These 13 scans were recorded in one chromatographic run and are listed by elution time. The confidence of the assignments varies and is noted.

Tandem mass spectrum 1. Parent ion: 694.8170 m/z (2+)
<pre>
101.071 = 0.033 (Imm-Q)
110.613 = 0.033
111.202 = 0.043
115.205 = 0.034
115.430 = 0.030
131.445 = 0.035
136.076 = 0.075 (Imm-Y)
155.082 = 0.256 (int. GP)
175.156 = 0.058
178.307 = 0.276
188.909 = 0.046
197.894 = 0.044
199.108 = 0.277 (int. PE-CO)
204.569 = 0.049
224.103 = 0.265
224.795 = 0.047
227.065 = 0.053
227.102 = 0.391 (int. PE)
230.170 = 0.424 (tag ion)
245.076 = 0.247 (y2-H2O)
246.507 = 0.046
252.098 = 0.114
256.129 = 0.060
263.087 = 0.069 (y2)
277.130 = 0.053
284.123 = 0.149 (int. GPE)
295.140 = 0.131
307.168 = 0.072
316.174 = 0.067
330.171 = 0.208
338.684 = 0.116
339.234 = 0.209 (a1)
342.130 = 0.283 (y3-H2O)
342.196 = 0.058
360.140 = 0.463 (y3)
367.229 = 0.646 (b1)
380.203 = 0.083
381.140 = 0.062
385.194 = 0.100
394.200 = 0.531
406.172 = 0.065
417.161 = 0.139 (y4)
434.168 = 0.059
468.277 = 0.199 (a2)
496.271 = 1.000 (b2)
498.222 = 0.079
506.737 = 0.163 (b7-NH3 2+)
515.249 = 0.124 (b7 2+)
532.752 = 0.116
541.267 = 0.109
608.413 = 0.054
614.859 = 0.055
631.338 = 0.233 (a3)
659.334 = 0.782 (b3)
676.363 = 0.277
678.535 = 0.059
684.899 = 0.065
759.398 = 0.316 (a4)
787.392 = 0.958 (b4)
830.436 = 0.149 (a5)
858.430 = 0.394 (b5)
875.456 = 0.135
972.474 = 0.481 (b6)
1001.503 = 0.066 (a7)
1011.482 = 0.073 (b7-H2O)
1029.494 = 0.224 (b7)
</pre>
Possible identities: {"[+229.1629]-HEYQANGPED": "99%"}

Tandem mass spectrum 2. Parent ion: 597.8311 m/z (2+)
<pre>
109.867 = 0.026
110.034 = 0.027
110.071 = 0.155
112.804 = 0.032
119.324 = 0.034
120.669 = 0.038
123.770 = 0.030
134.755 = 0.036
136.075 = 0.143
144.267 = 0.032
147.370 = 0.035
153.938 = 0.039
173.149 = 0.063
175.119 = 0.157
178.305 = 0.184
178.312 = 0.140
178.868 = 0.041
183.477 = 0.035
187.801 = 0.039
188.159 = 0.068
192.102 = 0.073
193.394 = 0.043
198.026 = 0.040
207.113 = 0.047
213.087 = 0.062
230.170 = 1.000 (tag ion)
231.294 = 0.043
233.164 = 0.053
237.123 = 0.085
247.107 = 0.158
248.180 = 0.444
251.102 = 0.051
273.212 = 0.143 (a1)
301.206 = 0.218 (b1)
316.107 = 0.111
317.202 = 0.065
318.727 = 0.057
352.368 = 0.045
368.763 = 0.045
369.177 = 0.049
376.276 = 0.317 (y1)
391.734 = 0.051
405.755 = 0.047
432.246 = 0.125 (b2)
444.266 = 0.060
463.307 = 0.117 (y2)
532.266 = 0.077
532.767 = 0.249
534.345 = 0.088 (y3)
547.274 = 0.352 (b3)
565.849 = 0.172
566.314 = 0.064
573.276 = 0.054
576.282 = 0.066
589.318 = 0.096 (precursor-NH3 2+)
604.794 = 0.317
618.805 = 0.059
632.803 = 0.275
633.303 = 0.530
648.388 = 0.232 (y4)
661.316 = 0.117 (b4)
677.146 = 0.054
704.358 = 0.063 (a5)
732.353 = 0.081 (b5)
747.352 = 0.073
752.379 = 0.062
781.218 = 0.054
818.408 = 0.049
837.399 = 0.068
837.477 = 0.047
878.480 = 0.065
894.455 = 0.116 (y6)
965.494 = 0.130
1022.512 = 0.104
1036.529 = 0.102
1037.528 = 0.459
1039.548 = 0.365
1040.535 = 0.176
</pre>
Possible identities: {"[+229.1629]-AMDNASK[+229.1629]": "99%"}

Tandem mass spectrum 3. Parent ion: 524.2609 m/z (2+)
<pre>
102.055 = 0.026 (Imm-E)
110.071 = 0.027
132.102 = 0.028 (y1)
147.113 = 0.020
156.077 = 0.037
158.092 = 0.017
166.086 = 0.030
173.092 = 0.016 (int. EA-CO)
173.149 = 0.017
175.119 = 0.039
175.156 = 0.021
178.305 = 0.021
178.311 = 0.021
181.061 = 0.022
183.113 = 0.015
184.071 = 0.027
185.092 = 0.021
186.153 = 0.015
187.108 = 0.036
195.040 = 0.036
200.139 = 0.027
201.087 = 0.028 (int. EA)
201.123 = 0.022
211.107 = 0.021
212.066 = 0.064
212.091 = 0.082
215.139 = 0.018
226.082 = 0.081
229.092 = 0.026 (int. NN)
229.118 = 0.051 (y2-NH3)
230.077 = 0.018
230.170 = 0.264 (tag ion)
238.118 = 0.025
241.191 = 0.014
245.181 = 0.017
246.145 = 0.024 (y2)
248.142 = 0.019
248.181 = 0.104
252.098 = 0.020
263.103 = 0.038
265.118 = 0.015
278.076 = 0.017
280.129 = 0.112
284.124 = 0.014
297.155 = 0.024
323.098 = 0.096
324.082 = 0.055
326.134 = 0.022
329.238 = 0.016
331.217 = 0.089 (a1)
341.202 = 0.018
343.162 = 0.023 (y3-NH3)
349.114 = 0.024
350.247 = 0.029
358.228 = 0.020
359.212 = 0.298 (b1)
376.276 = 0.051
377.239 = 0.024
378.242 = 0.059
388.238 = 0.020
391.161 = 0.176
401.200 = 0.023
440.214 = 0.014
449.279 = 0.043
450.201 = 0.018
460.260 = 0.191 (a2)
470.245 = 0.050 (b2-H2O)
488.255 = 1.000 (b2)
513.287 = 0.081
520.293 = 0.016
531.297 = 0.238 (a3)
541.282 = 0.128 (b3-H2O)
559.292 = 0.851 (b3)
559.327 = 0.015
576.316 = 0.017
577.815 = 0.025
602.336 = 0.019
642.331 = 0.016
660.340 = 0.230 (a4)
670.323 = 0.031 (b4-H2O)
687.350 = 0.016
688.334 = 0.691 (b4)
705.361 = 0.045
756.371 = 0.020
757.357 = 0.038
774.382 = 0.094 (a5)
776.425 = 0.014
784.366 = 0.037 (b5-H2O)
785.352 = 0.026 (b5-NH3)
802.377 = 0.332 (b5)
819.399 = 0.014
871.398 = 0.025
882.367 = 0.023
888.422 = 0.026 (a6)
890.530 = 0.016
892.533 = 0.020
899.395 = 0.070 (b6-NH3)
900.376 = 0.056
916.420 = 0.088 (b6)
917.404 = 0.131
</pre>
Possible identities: {"[+229.1629]-EEAENNL": "98%"}

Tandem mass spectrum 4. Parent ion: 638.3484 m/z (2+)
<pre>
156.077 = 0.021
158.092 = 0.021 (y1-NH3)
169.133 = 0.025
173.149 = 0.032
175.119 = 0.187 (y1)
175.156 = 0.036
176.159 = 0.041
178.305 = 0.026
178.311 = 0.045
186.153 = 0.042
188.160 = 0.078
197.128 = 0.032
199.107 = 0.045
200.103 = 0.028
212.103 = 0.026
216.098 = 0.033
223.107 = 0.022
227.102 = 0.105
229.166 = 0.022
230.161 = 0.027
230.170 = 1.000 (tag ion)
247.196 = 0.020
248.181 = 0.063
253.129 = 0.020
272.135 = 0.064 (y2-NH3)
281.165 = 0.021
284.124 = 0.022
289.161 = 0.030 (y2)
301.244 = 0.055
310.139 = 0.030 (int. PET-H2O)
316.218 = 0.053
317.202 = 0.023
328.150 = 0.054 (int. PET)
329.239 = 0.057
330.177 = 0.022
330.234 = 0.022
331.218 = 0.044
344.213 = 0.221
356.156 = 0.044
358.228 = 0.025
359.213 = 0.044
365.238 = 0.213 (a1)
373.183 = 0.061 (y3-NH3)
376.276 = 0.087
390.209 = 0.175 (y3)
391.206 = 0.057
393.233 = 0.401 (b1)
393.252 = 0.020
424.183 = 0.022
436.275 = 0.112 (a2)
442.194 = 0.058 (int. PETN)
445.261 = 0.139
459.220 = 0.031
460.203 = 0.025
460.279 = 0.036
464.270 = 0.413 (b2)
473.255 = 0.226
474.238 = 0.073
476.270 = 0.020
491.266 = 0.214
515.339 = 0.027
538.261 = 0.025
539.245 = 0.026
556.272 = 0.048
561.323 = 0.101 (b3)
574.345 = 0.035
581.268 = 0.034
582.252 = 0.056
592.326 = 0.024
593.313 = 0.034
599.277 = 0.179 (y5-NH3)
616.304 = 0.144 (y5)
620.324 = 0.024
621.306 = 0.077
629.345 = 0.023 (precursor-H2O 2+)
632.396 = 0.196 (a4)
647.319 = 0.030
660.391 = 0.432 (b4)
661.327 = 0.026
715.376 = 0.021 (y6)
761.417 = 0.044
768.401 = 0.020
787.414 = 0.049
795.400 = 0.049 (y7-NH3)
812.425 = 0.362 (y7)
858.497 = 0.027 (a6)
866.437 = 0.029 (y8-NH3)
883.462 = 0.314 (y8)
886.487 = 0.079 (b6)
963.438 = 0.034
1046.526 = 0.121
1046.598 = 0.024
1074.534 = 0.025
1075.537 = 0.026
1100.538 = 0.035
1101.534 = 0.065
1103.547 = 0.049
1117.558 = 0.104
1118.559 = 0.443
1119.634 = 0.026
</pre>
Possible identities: {"[+229.1629]-YAPVPETNR": "99%"}

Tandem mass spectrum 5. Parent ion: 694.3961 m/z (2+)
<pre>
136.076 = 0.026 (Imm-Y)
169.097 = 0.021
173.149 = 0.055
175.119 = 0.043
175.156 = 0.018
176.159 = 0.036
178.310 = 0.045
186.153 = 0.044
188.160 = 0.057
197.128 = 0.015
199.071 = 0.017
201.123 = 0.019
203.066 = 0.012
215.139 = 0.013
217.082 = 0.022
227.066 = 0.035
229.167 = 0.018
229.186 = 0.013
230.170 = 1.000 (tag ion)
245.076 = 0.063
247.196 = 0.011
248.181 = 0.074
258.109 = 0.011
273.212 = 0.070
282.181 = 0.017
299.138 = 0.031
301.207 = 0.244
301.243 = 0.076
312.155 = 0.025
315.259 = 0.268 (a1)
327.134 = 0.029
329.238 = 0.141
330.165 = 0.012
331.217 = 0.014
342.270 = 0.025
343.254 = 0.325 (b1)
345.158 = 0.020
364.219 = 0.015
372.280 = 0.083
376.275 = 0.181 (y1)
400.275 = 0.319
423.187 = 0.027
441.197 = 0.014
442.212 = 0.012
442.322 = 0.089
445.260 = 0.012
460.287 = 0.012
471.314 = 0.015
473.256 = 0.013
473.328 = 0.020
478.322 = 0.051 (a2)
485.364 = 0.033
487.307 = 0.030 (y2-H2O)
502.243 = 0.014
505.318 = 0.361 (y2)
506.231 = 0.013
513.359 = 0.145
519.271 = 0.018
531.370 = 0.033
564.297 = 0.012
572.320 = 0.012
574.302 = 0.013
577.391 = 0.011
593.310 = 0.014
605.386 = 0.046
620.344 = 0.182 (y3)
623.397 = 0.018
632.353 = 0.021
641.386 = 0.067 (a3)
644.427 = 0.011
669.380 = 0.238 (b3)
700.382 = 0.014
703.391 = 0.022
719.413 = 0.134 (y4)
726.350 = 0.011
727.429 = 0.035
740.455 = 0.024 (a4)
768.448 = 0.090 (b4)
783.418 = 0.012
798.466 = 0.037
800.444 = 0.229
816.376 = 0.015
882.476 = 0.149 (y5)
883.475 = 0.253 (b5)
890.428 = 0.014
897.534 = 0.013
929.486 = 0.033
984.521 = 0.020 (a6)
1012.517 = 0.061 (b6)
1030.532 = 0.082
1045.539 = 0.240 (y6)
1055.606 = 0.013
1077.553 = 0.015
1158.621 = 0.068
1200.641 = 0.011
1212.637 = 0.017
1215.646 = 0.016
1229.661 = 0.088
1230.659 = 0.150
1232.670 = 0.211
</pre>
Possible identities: {"[+229.1629]-IYYVDEK[+229.1629]": "99%"}

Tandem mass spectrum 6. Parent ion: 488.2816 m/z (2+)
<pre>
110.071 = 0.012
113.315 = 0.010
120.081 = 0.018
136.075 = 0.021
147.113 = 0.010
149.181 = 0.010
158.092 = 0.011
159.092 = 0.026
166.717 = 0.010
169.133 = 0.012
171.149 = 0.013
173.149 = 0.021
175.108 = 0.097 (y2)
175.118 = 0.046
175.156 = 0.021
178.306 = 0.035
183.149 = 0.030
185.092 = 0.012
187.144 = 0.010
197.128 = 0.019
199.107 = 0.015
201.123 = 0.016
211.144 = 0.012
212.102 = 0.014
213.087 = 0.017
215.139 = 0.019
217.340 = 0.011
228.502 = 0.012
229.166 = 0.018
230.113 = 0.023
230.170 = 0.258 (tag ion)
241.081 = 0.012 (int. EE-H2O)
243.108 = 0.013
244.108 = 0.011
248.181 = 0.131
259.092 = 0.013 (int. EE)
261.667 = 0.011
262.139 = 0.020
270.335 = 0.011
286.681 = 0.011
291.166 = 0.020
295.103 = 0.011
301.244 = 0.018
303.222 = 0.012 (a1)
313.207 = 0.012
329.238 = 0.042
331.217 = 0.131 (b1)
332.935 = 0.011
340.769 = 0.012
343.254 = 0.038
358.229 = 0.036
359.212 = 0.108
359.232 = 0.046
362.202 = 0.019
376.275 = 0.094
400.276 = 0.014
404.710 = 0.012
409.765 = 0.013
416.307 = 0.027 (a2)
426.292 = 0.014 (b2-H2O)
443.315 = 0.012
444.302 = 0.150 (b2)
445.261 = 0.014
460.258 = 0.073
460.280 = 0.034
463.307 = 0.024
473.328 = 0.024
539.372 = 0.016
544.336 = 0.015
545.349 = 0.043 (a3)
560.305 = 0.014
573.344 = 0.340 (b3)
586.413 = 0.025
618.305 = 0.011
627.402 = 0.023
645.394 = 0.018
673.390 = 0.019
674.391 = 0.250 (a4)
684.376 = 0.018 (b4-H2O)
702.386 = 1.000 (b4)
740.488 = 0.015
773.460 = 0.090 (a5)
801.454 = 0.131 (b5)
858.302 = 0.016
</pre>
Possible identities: {"[+229.1629]-TIEEVVG": "90%"}

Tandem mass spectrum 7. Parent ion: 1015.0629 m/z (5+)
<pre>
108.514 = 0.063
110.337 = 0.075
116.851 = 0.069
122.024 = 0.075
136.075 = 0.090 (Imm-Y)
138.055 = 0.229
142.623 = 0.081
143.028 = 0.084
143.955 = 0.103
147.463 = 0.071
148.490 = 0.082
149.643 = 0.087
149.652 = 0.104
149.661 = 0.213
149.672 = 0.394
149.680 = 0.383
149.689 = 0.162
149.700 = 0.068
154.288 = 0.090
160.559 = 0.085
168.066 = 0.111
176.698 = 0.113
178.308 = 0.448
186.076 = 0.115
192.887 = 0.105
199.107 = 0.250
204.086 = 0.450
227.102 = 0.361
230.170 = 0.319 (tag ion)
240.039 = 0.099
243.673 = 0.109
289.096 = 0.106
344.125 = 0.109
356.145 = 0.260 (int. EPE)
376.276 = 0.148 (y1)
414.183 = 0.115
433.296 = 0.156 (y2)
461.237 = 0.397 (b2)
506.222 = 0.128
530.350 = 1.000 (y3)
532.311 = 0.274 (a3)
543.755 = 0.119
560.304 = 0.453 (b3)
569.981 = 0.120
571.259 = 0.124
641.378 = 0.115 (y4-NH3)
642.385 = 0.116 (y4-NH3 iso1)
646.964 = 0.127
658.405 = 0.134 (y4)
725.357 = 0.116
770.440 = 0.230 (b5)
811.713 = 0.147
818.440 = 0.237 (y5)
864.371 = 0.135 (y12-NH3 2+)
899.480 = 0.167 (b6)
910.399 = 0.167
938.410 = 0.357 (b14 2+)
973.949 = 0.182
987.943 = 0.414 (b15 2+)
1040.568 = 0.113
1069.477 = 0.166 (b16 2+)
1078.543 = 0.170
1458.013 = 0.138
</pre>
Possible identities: {"[+229.1629]-AC[+57.0215]VPIEQC[+57.0215]GC[+57.0215]YHNGVYYEPEESVLIENC[+57.0215]QQHC[+57.0215]VC[+57.0215]QPGK[+229.1629] at M+1": "90%"}

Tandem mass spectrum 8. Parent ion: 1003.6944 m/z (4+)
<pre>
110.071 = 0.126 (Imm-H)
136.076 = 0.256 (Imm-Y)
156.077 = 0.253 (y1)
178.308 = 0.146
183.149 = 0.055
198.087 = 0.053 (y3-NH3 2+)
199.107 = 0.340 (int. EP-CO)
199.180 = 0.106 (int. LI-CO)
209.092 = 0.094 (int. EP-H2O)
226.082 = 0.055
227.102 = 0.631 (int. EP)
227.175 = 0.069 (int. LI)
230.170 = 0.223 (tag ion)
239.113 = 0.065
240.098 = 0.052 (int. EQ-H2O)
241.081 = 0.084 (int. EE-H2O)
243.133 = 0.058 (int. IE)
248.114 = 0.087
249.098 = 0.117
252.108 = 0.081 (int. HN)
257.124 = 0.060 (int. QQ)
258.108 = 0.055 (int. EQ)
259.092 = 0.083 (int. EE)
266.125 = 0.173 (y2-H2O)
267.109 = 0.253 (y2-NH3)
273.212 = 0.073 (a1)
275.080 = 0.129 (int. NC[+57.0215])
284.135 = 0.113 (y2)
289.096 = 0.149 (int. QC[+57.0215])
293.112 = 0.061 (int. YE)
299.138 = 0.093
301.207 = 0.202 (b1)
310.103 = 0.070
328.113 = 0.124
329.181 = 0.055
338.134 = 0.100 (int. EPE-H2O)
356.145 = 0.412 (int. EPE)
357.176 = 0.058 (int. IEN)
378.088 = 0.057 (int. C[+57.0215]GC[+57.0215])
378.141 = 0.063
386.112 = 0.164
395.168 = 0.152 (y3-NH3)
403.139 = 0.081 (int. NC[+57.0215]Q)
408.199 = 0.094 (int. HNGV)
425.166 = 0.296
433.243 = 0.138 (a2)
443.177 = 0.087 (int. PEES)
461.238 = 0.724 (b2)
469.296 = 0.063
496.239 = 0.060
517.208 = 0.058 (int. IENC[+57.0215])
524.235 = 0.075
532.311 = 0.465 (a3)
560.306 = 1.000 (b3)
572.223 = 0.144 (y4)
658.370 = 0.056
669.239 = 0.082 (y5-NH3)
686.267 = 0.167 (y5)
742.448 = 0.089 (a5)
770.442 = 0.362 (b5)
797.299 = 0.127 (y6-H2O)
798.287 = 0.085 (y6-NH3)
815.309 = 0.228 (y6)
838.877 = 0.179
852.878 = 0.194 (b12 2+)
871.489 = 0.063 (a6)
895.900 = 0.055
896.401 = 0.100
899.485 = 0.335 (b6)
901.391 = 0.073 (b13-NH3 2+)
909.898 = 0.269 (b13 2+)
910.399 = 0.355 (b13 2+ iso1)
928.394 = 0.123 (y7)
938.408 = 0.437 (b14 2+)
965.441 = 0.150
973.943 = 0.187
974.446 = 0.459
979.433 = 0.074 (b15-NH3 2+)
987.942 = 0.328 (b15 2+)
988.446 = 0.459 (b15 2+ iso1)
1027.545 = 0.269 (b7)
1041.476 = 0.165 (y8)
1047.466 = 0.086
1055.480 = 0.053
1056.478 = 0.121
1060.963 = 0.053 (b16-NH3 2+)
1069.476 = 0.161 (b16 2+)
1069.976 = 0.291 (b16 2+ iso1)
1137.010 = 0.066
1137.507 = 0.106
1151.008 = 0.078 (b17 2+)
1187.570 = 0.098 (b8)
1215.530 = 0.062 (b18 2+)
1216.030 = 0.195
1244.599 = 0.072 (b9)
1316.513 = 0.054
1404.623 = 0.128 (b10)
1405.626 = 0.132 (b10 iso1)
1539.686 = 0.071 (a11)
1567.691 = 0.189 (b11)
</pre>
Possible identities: {"[+229.1629]-AC[+57.0215]VPIEQC[+57.0215]GC[+57.0215]YHNGVYYEPEESVLIENC[+57.0215]QQH": "99%"}

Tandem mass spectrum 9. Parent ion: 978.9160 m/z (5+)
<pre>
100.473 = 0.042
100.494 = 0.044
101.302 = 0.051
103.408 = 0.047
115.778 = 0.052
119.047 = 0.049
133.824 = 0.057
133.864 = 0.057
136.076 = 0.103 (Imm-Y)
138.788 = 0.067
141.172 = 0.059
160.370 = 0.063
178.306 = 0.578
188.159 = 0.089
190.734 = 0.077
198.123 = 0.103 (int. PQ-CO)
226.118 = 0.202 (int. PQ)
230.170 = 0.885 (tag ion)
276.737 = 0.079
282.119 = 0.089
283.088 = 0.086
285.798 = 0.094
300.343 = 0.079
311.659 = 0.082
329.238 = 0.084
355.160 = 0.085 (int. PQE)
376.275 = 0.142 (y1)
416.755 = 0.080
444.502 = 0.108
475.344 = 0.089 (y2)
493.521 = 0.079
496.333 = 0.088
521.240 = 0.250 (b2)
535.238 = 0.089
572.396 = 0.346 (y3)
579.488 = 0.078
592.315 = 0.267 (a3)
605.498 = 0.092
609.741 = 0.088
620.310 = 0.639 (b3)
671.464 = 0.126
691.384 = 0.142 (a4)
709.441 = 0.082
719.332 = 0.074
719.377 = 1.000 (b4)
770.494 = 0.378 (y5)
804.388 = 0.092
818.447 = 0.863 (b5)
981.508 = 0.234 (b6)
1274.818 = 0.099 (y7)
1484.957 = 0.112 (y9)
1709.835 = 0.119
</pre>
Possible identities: {"[+229.1629]-MC[+57.0215]VVVYPQEGNSGAEETTDDLEEQHK[+229.1629]PIFK[+229.1629]PTPVK[+229.1629] at M+1": "90%"}

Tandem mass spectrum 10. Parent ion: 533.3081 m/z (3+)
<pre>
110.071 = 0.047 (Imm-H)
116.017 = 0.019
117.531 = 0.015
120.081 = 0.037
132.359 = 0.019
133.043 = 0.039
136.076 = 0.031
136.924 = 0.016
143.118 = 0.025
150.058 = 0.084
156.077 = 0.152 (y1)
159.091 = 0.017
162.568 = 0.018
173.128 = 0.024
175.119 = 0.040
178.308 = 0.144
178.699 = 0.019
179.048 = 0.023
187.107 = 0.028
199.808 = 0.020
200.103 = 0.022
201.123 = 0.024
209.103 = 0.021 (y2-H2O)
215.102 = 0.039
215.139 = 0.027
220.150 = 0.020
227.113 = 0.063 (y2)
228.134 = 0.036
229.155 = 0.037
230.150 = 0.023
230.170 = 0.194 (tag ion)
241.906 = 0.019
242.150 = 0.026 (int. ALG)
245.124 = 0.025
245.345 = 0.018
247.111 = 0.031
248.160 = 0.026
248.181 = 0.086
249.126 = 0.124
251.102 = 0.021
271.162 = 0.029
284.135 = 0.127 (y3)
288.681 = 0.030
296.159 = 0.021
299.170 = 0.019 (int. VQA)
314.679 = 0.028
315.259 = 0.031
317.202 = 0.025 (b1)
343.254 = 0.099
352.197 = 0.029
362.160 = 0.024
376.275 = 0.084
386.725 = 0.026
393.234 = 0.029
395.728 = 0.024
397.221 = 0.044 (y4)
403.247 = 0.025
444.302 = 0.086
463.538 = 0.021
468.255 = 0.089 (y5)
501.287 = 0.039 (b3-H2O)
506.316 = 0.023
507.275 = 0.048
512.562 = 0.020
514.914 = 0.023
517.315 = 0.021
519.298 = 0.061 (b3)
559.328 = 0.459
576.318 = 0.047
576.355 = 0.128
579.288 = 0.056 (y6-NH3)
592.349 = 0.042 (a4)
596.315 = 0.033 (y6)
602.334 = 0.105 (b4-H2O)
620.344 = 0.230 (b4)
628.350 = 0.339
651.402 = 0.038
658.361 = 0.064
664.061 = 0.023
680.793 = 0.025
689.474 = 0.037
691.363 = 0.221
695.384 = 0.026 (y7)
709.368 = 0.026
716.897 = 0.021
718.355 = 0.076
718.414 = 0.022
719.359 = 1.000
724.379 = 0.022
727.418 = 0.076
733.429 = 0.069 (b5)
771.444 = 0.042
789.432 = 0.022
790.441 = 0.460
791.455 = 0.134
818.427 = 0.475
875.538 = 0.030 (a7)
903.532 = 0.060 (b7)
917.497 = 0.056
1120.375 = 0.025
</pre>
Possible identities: {"[+229.1629]-STTTIGLVQALGAH": "99%"}

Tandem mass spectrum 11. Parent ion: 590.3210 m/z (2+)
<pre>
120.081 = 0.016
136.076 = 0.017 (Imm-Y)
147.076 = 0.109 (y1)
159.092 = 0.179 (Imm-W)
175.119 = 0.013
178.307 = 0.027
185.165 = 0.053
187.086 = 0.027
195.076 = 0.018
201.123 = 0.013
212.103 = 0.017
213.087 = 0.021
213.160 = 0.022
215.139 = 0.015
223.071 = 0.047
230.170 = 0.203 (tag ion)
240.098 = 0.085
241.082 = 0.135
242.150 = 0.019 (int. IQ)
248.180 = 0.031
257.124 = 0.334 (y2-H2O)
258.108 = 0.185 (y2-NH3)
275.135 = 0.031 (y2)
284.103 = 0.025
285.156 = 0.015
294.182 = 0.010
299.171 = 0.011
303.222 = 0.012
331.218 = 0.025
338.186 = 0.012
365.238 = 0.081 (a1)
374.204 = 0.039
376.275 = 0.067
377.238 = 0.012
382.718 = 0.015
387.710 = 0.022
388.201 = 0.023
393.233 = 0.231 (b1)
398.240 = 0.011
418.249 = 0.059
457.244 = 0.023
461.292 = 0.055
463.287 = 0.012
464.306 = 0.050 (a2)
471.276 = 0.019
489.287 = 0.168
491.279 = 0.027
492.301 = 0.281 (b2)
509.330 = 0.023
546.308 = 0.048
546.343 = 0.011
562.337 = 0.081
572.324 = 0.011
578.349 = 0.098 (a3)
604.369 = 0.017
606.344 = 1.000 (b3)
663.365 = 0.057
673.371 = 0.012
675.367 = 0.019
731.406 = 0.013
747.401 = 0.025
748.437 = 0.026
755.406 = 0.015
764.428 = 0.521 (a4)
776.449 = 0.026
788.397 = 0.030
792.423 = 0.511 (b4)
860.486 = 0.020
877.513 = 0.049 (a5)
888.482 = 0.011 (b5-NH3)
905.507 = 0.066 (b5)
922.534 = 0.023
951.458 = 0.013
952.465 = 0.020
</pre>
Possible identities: {"[+229.1629]-YVNWIQQ": "98%"}

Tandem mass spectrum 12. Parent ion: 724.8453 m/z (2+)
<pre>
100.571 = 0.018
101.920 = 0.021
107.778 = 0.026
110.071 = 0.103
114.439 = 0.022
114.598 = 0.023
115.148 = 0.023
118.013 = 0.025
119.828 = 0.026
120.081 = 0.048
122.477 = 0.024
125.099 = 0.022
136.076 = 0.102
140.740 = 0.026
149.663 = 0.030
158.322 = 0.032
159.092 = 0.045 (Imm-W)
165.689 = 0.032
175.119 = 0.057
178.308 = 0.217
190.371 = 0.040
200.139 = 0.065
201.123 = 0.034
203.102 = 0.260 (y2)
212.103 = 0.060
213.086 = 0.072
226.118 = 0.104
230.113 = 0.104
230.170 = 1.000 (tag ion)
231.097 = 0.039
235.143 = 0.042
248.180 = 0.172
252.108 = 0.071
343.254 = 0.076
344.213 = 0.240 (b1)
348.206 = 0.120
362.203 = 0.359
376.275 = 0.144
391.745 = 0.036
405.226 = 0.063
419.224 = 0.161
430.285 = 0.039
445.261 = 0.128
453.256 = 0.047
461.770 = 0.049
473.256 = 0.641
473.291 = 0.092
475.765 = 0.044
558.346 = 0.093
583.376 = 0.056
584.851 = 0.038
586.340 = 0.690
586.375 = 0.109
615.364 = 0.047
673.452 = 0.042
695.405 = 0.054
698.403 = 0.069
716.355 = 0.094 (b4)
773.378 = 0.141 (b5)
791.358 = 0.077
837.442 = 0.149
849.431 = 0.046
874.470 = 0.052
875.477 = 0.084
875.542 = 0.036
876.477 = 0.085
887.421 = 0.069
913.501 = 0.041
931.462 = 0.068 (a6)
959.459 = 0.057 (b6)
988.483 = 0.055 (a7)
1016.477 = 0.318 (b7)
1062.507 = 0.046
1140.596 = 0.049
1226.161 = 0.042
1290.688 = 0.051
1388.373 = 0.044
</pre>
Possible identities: {"[+229.1629]-NWGEGWGMVPS": "65%"}

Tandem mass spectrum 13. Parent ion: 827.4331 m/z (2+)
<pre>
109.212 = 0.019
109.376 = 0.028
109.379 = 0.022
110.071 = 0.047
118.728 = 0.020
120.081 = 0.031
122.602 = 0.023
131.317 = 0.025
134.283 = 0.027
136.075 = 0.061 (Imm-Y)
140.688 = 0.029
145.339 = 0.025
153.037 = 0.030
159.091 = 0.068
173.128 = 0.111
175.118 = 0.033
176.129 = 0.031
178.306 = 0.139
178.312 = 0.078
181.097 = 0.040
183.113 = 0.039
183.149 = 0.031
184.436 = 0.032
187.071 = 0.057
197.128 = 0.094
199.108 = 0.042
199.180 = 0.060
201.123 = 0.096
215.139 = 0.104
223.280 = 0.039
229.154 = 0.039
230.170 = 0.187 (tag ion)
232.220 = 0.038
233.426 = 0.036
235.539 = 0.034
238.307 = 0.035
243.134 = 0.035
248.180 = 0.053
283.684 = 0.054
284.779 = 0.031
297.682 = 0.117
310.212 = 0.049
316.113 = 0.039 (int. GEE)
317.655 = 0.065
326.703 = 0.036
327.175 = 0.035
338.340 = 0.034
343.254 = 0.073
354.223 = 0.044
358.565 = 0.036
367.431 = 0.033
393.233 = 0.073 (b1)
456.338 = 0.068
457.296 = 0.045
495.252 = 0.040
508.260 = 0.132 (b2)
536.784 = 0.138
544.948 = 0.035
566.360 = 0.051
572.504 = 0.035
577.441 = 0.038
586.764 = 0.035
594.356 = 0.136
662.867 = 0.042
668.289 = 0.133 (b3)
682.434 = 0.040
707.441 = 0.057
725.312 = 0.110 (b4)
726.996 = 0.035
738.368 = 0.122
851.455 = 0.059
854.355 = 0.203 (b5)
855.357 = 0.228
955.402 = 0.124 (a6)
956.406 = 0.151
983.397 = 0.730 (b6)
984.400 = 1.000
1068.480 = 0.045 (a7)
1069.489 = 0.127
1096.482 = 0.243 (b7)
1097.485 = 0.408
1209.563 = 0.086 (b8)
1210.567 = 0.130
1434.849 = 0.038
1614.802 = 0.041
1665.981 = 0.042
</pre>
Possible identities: {"[+229.1629]-YDC[+57.0215]GEEILITVL": "99%"}

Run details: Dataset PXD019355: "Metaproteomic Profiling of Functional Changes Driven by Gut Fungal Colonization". Taxonomy: Mus musculus. Gnotobiotic mice were colonized with a bacterial consortium, a fungal consortium, both, or kept germ-free to study how gut fungi change the host proteome. Jejunal tissue was analysed with TMT 6-plex labelling, with several samples mixed in each run. The sample: material: jejunal tissue. Peptides were generated by digestion with trypsin. Precursors were fragmented using HCD; instrument: Orbitrap Fusion Lumos.